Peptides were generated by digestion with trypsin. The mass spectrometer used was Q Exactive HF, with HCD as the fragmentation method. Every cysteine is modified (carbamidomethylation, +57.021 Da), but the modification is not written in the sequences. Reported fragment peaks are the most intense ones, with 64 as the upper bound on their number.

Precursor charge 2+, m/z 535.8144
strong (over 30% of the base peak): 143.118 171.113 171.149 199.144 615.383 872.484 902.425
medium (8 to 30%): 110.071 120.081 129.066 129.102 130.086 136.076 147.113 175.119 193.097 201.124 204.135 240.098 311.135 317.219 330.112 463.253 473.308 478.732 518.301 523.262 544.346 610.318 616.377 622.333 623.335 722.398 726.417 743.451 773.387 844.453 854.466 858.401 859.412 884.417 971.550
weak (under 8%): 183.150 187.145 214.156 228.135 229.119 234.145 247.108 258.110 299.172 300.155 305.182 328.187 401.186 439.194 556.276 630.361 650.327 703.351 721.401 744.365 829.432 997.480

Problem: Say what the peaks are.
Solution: 129.10 (y1-H2O); 130.09 (y1-NH3); 147.11 (y1); 171.15 (a2); 199.14 (b2); 204.14 (y2); 228.14 (internal AGV); 299.17 (internal AAGV); 317.22 (y3); 328.19 (b3); 473.31 (y5); 544.35 (y6); 615.38 (y7); 726.42 (y8-NH3); 854.47 (y9-H2O); 872.48 (y9); 971.55 (y10)

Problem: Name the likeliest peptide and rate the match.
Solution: VVEQAAGVLGK
Assignment confidence: 0.99
Other possibilities: none in contention

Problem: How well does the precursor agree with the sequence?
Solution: The calculated m/z comes out at 535.8139, for an error of +1.0 ppm.